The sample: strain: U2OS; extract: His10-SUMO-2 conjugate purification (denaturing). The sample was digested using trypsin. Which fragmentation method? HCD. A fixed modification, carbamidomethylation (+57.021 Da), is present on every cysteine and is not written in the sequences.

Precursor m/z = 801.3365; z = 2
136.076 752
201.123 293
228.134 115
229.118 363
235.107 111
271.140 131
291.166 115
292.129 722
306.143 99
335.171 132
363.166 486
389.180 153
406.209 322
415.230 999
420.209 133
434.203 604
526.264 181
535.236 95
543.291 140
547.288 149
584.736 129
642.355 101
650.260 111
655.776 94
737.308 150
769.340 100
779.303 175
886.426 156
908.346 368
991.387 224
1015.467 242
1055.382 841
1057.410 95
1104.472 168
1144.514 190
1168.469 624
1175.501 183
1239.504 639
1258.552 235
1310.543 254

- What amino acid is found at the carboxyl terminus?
  Lysine [K].

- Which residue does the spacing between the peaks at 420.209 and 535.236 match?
  A gap of 115.027 fits aspartate (D), residue mass 115.027.

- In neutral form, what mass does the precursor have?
  Applying (m/z − 1.00728) × 2 yields 1600.658 Da.

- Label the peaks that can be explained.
  291.166 [y3 +GSK], 420.209 [y4 +E], 535.236 [y5 +D], 650.260 [y6 +D], 779.303 [y7 +E], 908.346 [y8 +E], 1055.382 [y9 +M[Oxidation]], 1168.469 [y10 +I], 584.736 [y10^2], 1239.504 [y11 +A], 1310.543 [y12 +A], 655.776 [y12^2], 737.308 [y13^2 +Y], 292.129 [b3 +GAY], 363.166 [b4 +A], 434.203 [b5 +A], 547.288 [b6 +I], 991.387 [y9-CH4SO], 1104.472 [y10-CH4SO], 1175.501 [y11-CH4SO], 335.171 [a4], 406.209 [a5], 769.340 [parent-CH4SO^2], 235.107 [internal-AY], 306.143 [internal-AYA], 136.076 [Y immonium]

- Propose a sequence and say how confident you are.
  #1 GAYAAIM[Oxidation]EEDDEGSK, 99%

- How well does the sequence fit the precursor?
  The mass error is +1.4 ppm, as the calculated m/z is 801.3354.

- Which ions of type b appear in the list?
  b3, b4, b5 and b6.

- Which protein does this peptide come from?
  Chromodomain-helicase-DNA-binding protein 8 (CHD8, Q9HCK8), residues 1310 to 1324.